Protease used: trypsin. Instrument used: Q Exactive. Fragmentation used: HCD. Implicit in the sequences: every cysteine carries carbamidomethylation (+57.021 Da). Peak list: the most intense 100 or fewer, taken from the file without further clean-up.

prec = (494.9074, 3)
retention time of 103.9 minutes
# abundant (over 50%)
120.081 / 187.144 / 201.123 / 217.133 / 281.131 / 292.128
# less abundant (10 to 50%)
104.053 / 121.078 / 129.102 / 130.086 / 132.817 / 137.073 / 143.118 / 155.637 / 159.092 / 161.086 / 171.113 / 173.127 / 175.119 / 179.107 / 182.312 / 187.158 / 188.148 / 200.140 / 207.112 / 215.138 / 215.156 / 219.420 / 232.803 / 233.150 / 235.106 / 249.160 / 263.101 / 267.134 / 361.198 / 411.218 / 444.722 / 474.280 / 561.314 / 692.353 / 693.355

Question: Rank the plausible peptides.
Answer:
1. TIKDEGM[Oxidation]MSLWR (prob. 98%)

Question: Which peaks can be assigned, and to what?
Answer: immonium M at 104.053 | immonium W at 159.092 | y1 at 175.119 | a2 at 187.144 | a2 M+1 at 188.148 | b2 at 215.138 | y2 at 361.198 | y3 at 474.280 | y4 at 561.314 | y5 at 692.353 | y5 M+1 at 693.355

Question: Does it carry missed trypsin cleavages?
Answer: The enzyme failed to cut after K3, giving a count of 1.